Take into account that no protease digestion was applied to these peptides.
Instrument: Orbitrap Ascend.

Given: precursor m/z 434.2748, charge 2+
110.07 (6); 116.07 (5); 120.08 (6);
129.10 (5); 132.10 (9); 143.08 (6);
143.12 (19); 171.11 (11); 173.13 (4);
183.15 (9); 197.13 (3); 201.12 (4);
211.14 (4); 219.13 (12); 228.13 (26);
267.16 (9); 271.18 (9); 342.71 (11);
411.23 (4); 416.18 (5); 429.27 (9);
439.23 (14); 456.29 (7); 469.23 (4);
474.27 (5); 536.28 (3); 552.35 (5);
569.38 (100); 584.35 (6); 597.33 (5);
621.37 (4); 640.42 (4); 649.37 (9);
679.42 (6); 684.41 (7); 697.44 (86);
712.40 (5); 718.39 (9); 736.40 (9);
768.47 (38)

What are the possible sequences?
VAGAPALRL (near certain, 99%)

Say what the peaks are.
132.10 → y1
143.12 → a2
171.11 → b2
228.13 → b3
271.18 → y2-NH3
552.35 → y5-NH3
569.38 → y5
640.42 → y6
697.44 → y7
768.47 → y8
Probably mixed in: STIHPLSL (2+, m/z 434.25): y2 219.13, y4 429.27, b4 439.23, b5 536.28, b6 649.37, y6 679.42, b7 736.40